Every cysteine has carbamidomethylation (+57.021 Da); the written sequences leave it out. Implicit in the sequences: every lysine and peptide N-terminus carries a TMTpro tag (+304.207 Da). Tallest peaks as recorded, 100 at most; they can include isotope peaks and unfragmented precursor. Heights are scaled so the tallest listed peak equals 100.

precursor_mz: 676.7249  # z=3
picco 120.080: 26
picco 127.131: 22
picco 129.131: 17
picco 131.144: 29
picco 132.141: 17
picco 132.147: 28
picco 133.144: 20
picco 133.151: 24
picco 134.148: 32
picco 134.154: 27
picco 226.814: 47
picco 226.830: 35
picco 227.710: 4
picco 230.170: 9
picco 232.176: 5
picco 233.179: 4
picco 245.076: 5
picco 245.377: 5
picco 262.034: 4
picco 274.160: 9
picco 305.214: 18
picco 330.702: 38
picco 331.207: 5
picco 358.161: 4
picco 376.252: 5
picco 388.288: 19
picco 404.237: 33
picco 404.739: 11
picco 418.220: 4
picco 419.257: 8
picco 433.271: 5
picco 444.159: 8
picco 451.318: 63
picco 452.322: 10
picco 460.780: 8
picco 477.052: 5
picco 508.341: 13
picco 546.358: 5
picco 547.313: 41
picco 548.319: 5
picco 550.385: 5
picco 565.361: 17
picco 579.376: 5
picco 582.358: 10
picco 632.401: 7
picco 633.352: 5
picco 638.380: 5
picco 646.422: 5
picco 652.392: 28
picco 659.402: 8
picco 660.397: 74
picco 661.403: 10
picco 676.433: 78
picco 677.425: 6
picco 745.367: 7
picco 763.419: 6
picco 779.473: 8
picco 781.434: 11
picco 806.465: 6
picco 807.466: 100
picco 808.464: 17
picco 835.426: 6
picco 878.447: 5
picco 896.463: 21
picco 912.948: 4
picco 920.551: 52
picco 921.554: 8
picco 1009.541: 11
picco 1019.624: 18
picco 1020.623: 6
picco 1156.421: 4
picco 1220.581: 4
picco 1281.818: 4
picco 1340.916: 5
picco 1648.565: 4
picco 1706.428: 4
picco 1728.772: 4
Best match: NQLFIVLDESNK (99%)
Modified residues: only the fixed ones
Molecular formula: C79[13C]14H152N18[15N]4O27
Theoretical neutral mass: 2027.1548 Da
Mass error: -1.0 ppm
Share of listed intensity explained: 63%
Cleavages seen: 11 of 11
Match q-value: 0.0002
Source protein: Putative TolB protein (Bd3356, Q6MI23)
Location: 73-84
Organism: Bdellovibrio bacteriovorus
Measured neutral mass: 2027.153 Da
Order taken from the database: none
Ions assigned: b4 at 807.47, b3 at 660.40, y1 at 451.32, b5 at 920.55, b2 at 547.31, reporter ion at 134.15, reporter ion at 131.14, y3 at 652.39, reporter ion at 132.15, reporter ion at 134.15, immonium F at 120.08, reporter ion at 133.15, reporter ion at 127.13, y5 at 896.46, reporter ion at 133.14, b6 at 1019.62, cleaved tag at 305.21, y2 at 565.36, reporter ion at 132.14, b4 13C at 808.46, reporter ion at 129.13, y6 at 1009.54, y4 at 781.43, b3 13C at 661.40, y1 13C at 452.32, b5 13C at 921.55, a4 at 779.47, b1 at 419.26, a3 at 632.40, b6 13C at 1020.62, y4-H2O at 763.42, int(DE) at 245.08, b2 13C at 548.32, y5-H2O at 878.45, int(LDE) at 358.16

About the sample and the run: Sample from Bdellovibrio bacteriovorus HD100. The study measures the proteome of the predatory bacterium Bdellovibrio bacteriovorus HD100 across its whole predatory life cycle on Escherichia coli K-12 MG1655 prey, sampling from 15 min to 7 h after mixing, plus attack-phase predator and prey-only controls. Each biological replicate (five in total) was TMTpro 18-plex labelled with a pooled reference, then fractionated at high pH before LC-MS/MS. The sample: strain: HD100 and K-12 MG1655; material: cell pellet; genotype: wild type; medium: Ca/HEPES buffer. Proteolytic enzyme: trypsin. The instrument used was Orbitrap Fusion Lumos.